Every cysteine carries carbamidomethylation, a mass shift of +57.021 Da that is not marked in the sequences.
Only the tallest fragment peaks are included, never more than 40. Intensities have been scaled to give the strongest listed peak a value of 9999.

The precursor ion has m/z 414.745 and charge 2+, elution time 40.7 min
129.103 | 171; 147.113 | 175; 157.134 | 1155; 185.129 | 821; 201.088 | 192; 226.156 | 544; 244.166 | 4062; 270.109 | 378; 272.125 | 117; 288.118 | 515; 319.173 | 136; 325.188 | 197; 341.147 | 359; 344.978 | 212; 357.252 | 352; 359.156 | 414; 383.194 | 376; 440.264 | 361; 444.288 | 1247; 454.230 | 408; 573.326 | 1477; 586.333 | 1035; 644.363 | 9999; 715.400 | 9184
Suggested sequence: LAAESLPK
Confidence in the match: 99%
Modified residues: none; Elemental formula: C37H65N9O12; Monoisotopic mass: 827.4753 Da; Bond coverage: 6 of 7; Neutral mass: 827.475 Da; Termini: one end was not made by the enzyme; Order taken from the database: E4-S5
Identified fragments:
147.11 y1
244.17 y2
357.25 y3
573.33 y5
644.36 y6
715.40 y7
185.13 b2
129.10 y1-H2O
226.16 y2-H2O
454.23 b5-H2O
157.13 a2
201.09 internal-AE
270.11 internal-AES-H2O
272.13 internal-AAE
288.12 internal-AES
359.16 internal-AAES

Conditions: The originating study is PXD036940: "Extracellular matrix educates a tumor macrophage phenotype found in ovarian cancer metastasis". This one is from Homo sapiens. Conditions of this sample: clinical group: ovarian cancer metastasis; extract: ECM enrichment, urea solubilization, trypsin digest. Digestion: trypsin. The spectra were recorded on Q Exactive.